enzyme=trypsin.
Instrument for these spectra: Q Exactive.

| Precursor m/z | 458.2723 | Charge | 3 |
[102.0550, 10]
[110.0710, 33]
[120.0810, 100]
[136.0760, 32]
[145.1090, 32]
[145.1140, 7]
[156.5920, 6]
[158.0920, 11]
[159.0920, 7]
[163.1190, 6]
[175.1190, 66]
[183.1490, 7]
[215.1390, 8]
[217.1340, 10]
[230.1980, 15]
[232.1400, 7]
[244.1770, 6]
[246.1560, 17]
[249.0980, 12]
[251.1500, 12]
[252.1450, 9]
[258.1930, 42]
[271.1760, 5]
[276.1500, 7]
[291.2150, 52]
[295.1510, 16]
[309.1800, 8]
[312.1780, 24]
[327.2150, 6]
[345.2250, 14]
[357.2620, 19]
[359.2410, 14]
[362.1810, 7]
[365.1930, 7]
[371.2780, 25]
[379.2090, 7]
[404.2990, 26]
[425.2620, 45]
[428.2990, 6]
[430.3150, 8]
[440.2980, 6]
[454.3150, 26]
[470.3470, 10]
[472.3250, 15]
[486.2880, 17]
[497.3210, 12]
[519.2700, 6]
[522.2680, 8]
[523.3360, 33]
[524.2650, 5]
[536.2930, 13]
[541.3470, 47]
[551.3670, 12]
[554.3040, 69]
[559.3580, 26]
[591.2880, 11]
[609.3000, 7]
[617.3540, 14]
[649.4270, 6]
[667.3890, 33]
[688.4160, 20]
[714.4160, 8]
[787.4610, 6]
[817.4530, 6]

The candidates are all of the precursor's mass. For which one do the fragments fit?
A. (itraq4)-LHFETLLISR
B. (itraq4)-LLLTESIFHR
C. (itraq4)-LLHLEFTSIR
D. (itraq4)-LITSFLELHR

It is D, (itraq4)-LITSFLELHR. Count of matched b and y ions: 2 for A, 5 for B, 4 for C and 10 for D.

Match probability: 0.99
Explained peaks: 120.0810: Imm-F, 554.3040: y4, 175.1190: y1, 541.3470: b4-H2O, 425.2620: y3, 258.1930: b1, 110.0710: Imm-H, 667.3890: y5, 145.1090: whole tag, 454.3150: b3-H2O, 559.3580: b4, 371.2780: b2, 312.1780: y2, 688.4160: b5-H2O, 295.1510: y2-NH3, 472.3250: b3, 230.1980: a1, 536.2930: y4-H2O, 251.1500: int(LH), 158.0920: y1-NH3, 102.0550: Imm-E, 215.1390: int(IT), 156.5920: y2++